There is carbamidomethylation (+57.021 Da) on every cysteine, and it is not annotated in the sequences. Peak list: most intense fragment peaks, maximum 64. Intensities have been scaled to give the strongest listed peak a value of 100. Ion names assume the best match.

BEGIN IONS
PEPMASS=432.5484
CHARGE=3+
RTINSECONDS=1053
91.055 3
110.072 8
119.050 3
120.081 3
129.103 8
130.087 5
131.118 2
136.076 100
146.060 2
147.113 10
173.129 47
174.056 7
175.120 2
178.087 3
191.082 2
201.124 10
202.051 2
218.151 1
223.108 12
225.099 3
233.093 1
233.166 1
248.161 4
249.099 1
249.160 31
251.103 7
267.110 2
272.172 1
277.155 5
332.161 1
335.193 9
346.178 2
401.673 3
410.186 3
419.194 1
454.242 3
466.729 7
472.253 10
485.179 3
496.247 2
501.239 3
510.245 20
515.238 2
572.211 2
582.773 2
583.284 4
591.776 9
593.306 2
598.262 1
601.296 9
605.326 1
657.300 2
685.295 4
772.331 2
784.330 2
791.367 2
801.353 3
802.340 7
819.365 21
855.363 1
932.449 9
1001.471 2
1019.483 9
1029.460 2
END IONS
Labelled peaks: y1 (147.113); y2 (248.161); y3 (335.193); y4 (472.253); y5 (601.296); y6 (819.365); y6 2+ (410.186); y7 (932.449); y7 2+ (466.729); y8 (1019.483); y8 2+ (510.245); y9 2+ (591.776); b2 (277.155); y1-H2O (129.103); y1-NH3 (130.087); y4-H2O (454.242); y5-H2O (583.284); y6-H2O (801.353); y6-NH3 (802.340); y6-NH3 2+ (401.673); y8-H2O (1001.471); y8-H2O 2+ (501.239); y9-H2O 2+ (582.773); b3-H2O (346.178); a2 (249.160); int. SL-CO (173.129); int. SL (201.124); int. YS-CO (223.108); int. HS (225.099); int. YS-H2O (233.093); int. EH-H2O (249.099); int. YS (251.103); int. EH (267.110); int. LW(diox) (332.161); int. SLW(diox) (419.194); int. W(diox)EH (485.179); int. W(diox)EHS (572.211); int. LW(diox)EH (598.262); imm(H) (110.072); imm(Y) (136.076)
Best hit: IYSLW(diox)EHSTK, 90%
Elemental formula: C59H86N14O19
Mass error: +3.1 ppm
Intensity explained: 88%
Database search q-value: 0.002
Source protein: Apolipoprotein B-100 (APOB, P04114)
Position in protein: 3559-3568
Protein's organism: Homo sapiens
Observed mass: 1294.623 Da

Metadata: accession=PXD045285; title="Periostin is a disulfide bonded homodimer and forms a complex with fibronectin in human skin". Taxon: Homo sapiens. The sample: material: skin; fraction: upper gel band. Digestion: trypsin. Instrument: Orbitrap Eclipse, HCD.